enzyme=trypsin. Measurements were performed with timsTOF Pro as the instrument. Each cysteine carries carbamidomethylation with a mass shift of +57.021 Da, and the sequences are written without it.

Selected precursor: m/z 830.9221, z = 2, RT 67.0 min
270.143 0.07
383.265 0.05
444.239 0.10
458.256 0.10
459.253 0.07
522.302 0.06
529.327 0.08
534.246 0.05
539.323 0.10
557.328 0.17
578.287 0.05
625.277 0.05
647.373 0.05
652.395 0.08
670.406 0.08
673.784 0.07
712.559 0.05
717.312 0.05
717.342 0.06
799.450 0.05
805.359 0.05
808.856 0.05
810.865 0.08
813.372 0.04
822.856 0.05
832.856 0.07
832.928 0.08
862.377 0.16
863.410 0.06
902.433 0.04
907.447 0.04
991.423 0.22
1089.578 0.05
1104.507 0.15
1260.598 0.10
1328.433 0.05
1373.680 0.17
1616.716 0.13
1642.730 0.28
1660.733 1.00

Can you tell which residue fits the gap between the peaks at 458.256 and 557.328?
Spacing 99.072 -> valine (V), residue mass 99.068.

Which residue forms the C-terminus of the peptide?
The residue is arginine (R).

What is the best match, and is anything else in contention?
#1 SSIIGVIEGGDVTEER (99%)

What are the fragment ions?
b3-18 270.143 | b5 458.256 | a6 529.327 | y4 534.246 | b6 557.328 | b7-18 652.395 | b7 670.406 | b8 799.450 | y7 805.359 | y8 862.377 | y9 991.423 | y10 1104.507 | y12 1260.598 | y13 1373.680

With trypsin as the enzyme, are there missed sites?
None were missed.

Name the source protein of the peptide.
Queuine tRNA-ribosyltransferase accessory subunit 2 (QTRT2, A0AAA9SYU6), residues 187 to 202.

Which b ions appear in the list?
b5, b6, b7 and b8.